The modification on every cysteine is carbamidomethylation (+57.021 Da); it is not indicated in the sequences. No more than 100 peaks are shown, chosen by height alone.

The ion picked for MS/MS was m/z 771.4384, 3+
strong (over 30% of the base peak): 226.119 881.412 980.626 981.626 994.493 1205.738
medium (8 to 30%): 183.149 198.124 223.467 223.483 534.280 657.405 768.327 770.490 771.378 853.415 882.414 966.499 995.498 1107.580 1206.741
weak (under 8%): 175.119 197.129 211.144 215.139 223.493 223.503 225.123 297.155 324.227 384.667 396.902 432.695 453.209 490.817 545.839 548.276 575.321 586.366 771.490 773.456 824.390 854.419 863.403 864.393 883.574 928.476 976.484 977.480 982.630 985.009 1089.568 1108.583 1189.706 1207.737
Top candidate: LGHGNSSDLLIPQPIIALQGLR - 90%
Modifications: none; Formula: C103H174N30O30; Monoisotopic mass: 2311.3012 Da; Mass error: -3.4 ppm; Share of listed intensity explained: 80%; Bond coverage: 9 of 21; From protein: E3 ubiquitin-protein ligase HERC4 (KK1_030914, A0A151RY49); Residues: 96-117; Precursor neutral mass: 2311.293 Da
Ions assigned:
- 175.119: y1
- 586.366: y5
- 657.405: y6
- 883.574: y8
- 980.626: y9
- 490.817: y9^2
- 1205.738: y11
- 768.327: b8
- 384.667: b8^2
- 881.412: b9
- 994.493: b10
- 1107.580: b11
- 863.403: b9-H2O
- 864.393: b9-NH3
- 432.695: b9-NH3^2
- 976.484: b10-H2O
- 1089.568: b11-H2O
- 853.415: a9
- 966.499: a10
- 183.149: internal-IP-CO
- 198.124: internal-PQ-CO
- 211.144: internal-IP
- 226.119: internal-PQ
- 324.227: internal-LIP
- 854.419: a9 M+1
- 882.414: b9 M+1
- 981.626: y9 M+1
- 982.630: y9 M+2
- 995.498: b10 M+1
- 1108.583: b11 M+1
- 1206.741: y11 M+1
- 1207.737: y11 M+2

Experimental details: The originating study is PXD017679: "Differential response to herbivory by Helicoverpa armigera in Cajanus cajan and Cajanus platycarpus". Sample organism: Cajanus cajan. Sample details: material: leaf. Digested with trypsin. What were the spectra measured on? Q Exactive HF.